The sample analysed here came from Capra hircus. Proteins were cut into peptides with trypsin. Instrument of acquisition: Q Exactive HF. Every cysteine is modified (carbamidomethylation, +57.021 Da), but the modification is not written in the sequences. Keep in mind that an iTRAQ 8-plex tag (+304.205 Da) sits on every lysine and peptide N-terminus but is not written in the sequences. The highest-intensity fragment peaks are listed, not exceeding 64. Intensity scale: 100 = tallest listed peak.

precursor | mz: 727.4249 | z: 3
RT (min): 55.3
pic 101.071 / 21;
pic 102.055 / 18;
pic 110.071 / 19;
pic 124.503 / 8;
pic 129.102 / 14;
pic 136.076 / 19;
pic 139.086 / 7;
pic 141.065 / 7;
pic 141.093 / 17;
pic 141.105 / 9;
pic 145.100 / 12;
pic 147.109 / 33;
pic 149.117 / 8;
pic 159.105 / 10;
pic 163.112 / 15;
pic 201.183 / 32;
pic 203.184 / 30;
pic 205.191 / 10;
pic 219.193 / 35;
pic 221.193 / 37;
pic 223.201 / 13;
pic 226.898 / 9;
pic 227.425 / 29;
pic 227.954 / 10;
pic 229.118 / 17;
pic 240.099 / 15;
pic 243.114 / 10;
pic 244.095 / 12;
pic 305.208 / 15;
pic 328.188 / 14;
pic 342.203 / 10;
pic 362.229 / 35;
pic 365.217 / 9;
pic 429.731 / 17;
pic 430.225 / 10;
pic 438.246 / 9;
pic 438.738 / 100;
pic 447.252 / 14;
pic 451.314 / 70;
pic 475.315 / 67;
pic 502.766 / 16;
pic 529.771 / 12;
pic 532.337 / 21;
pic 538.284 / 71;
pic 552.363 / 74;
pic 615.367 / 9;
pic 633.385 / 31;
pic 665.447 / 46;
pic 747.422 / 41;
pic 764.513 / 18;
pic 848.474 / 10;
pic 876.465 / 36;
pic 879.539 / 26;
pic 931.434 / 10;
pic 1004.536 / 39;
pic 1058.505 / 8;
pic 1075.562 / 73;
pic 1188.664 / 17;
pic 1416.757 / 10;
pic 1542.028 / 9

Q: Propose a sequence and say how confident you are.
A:
* GIGTNEQAIIDVLTK, 99%

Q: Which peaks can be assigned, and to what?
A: 101.07 = imm. Q, 102.06 = imm. E, 229.12 = int(ID), 342.20 = int(IID), 362.23 = b1, 451.31 = y1, 475.32 = b2, 532.34 = b3, 552.36 = y2, 615.37 = b4-H2O, 633.39 = b4, 665.45 = y3, 747.42 = b5, 764.51 = y4, 848.47 = a6, 876.47 = b6, 879.54 = y5, 1004.54 = b7, 1075.56 = b8, 1416.76 = b11